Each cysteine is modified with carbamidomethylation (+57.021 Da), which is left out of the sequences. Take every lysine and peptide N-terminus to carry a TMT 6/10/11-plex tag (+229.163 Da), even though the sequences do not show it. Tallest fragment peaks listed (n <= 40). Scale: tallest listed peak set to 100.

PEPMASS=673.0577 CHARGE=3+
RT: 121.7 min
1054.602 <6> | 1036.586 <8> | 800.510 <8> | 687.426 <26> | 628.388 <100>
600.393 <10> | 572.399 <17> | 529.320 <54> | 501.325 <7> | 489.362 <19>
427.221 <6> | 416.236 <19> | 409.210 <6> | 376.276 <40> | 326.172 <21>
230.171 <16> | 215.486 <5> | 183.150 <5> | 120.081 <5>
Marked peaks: 376.276 [y1 +K]; 489.362 [y2 +I]; 416.236 [b2 +GE]; 529.320 [b3 +L]; 628.388 [b4 +V]; 1054.602 [b8]; 572.399 [y3-CH4SO]; 687.426 [y4-CH4SO]; 800.510 [y5-CH4SO]; 1036.586 [b8-H2O]; 501.325 [a3]; 600.393 [a4]; 326.172 [internal-PLD]; 427.221 [internal-PLDT]; 230.171 [tag ion]
Likeliest peptide: GELVPLDTVLDM(+15.99)IK, probability 0.90
Intensity explained: 95%; Backbone bonds with an ion: 6 of 13; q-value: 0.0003; Protein match: Adenylate kinase isoenzyme 1 isoform X1 (ak1, A0AC58JIH8)

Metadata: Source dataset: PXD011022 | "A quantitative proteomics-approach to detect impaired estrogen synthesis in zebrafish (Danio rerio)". The specimen is from Danio rerio. Recorded for this sample: material: testis; time: 21 days exposure. enzyme=trypsin. The experiment used Q Exactive as its mass spectrometer.